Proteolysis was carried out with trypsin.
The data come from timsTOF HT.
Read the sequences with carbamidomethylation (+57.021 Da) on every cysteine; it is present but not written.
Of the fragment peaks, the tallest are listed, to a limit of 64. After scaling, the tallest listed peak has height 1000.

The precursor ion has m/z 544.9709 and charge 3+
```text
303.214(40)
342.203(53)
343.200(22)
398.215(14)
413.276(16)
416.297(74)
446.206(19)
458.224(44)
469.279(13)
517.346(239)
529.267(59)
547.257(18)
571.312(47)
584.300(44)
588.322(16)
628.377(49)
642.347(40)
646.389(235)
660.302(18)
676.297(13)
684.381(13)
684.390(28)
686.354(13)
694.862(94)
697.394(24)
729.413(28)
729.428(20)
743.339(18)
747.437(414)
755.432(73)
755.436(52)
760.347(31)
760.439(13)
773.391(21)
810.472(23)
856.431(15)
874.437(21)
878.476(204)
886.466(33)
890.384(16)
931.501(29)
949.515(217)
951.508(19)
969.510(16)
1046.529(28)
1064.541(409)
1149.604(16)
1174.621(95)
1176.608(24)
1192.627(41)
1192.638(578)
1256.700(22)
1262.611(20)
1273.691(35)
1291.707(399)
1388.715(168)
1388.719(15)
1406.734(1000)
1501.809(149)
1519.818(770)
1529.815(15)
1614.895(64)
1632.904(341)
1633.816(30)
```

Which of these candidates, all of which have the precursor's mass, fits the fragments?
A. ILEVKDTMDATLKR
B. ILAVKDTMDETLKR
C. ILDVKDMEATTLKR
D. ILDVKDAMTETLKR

The peptide is ILDVKDAMTETLKR (D). Ion matches (b and y): 5 for A, 6 for B, 11 for C and 16 for D.

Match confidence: firm
Marked peaks: {"y12": 1406.734, "y13": 1519.818, "y10": 1192.638, "y6": 747.437, "y9": 1064.541, "y11": 1291.707, "precursor": 1632.904, "y4": 517.346, "y5": 646.389, "y8": 949.515, "y7": 878.476, "y13-H2O": 1501.809, "y10-H2O": 1174.621, "y12-H2O++": 694.862, "y3": 416.297, "b7": 755.432, "b3": 342.203, "y5-H2O": 628.377, "int DVKD": 458.224, "y2": 303.214, "y11-H2O": 1273.691, "b8": 886.466, "y8-H2O": 931.501, "y9-H2O": 1046.529, "b6": 684.390, "int DVK": 343.200, "y6-H2O": 729.428, "int KDAM": 446.206, "b9-H2O": 969.510, "y12-H2O": 1388.719}